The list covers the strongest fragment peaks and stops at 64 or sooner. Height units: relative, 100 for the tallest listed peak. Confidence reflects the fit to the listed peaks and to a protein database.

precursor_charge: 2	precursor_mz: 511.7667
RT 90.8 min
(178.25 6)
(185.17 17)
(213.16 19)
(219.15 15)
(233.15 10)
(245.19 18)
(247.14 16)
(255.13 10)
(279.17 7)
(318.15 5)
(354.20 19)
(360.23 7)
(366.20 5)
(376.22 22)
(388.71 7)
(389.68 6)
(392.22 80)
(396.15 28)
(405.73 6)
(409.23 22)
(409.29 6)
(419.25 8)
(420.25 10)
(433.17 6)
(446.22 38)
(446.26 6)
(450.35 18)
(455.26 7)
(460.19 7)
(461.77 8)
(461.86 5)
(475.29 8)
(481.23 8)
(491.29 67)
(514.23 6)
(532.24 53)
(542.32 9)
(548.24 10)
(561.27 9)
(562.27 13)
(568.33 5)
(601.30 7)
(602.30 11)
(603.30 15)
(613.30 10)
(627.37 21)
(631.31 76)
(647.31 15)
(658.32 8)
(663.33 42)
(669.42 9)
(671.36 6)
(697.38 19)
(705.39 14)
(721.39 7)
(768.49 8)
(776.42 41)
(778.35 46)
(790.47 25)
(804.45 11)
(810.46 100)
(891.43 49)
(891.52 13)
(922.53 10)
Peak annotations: 245.19 (y2+); 392.22 (y3+); 491.29 (y4+); 705.39 (y6+); 804.45 (y7+); 318.15 (b3+); 433.17 (b4+); 532.24 (b5+); 631.31 (b6+); 778.35 (b7+); 891.43 (b8+); 514.23 (b5-H2O+); 613.30 (b6-H2O+)
Assignment: SMVDVVM[+15.9949]LL [near certain]
Modified residues: oxidation on M7 | Chemical formula: C44H79N9O14S2 | Theoretical neutral mass: 1021.5188 Da | Explained intensity: 37% | Cleavages seen: 7 of 8 | Source protein: Large proline-rich protein BAG6 (BAG6, P46379) | Species: Homo sapiens | Order not shown by the fragments: S1-M2

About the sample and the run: In terms of species, the sample is from Homo sapiens. Conditions of this sample: material: CD34-enriched hematopoietic progenitor cells from mobilized blood; clinical group: benign (no hematological malignancy); extract: HLA class I peptides (W6/32 immunoaffinity); method: nano-LC-MS/MS, Orbitrap Fusion Lumos, CID, positive. Enzyme field: none; sample not digested. Fragmentation = CID.